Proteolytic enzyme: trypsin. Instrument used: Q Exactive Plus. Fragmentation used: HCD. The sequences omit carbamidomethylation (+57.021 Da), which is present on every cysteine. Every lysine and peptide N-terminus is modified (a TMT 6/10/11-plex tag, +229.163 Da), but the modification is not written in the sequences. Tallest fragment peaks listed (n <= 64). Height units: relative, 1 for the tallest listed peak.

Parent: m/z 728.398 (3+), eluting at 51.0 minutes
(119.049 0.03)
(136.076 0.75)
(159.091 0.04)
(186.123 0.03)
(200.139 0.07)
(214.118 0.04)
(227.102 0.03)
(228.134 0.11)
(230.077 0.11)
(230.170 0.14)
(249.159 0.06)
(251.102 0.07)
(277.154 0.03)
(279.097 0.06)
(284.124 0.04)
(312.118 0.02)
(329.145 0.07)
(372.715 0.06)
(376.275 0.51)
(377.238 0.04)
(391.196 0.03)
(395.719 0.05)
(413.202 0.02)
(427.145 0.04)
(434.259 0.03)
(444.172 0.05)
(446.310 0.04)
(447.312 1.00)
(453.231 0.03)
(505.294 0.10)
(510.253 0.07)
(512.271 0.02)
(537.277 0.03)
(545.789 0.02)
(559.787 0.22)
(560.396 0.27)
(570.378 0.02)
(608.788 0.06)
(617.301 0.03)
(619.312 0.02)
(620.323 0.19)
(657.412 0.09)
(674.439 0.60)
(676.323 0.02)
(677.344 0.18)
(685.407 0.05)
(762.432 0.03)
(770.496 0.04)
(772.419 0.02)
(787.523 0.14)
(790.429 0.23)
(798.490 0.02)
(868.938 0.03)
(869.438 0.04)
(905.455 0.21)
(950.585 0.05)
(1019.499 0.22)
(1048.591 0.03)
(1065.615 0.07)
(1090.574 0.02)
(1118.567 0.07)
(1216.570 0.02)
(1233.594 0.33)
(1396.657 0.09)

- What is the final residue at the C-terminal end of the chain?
  Lysine, symbol K.

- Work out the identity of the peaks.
  y2 = 447.312, Y immonium = 136.076, y4 = 674.439, y1 = 376.275, b10 = 1233.594, y3 = 560.396, b6 = 790.429, b8 = 1019.499, b7 = 905.455, b4 = 620.323, b5 = 677.344, y5 = 787.523, tag ion = 230.170, internal IN = 228.134, internal DN = 230.077, b3 = 505.294, y4-NH3 = 657.412, b11 = 1396.657, internal DY-CO = 251.102, b9 = 1118.567, y7 = 1065.615, internal IN-CO = 200.139, internal DNV = 329.145, internal YI-CO = 249.159, internal DY = 279.097, y6 = 950.585, internal DNVD = 444.172, internal NV = 214.118, y5-NH3 = 770.496, b1 = 377.238, a6 = 762.432, y7-NH3 = 1048.591, internal NV-CO = 186.123, internal YIN = 391.196, internal YI = 277.154, b2 = 434.259, b6-H2O = 772.419, b10-NH3 = 1216.570, a9 = 1090.574

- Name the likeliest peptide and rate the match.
  FGADGLDNVDYINLAK
How sure: firm
Competing matches: nothing close

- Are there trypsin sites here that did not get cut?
  None were missed.